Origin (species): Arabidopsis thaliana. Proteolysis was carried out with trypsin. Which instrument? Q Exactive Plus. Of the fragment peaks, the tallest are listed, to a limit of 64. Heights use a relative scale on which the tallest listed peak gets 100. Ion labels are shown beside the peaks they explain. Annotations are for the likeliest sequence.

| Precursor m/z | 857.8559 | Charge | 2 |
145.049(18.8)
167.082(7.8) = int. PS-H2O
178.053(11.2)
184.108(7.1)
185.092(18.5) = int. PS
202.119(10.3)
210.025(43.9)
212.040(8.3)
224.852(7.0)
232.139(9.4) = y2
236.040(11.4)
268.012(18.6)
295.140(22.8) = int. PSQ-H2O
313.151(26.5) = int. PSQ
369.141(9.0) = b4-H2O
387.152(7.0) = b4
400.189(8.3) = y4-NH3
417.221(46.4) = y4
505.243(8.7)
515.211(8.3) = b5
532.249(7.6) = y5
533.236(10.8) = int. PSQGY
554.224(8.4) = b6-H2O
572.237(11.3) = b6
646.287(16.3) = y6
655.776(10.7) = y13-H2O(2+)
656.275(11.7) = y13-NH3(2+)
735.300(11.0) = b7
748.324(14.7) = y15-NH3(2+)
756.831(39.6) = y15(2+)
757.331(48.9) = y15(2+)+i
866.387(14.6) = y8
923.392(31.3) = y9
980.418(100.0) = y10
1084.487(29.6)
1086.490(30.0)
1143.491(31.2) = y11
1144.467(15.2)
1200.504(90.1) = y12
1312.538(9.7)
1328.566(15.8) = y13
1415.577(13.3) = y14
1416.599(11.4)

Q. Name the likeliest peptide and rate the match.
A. SDPSQGYGGGYNDGQGR (99%)

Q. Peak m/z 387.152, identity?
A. That's b4 at m/z 387.152, in other words the first 4 residues (SDPS), charge 1+.